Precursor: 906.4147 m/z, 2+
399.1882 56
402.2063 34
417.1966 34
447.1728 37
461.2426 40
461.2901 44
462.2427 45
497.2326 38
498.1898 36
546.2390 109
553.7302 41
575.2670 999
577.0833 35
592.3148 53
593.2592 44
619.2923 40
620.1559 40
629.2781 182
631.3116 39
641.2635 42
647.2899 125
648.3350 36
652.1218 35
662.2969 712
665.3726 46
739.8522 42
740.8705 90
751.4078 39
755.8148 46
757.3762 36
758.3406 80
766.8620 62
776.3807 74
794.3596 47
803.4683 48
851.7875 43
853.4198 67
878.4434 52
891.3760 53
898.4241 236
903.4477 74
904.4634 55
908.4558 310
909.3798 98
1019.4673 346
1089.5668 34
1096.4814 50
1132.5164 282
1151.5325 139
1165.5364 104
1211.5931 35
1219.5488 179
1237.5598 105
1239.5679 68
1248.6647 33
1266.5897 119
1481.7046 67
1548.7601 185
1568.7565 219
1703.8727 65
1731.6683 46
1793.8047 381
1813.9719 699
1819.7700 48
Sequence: EDSK(hib)TFDQLSPDESK
Match confidence: fair
Measured neutral mass: 1810.815 Da
Peak labels: y5 = 575.2670, y6 = 662.2969, y8 = 903.4477, y10 = 1165.5364, y11 = 1266.5897, y12 2+ = 740.8705, b4 = 546.2390, b5 = 647.2899, b6 = 794.3596, b7 = 909.3798, b10 = 1237.5598, b10 2+ = 619.2923, y7-H2O = 757.3762, b5-H2O = 629.2781, b7-H2O = 891.3760, b9-H2O = 1132.5164, b10-H2O = 1219.5488, internal-DSK(hib)-H2O = 399.1882, internal-DSK(hib) = 417.1966

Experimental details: Source organism: Mus musculus. Proteins were cut into peptides with trypsin. The instrument was timsTOF Pro. The software merged each recognised isotope cluster into one peak at charge 1.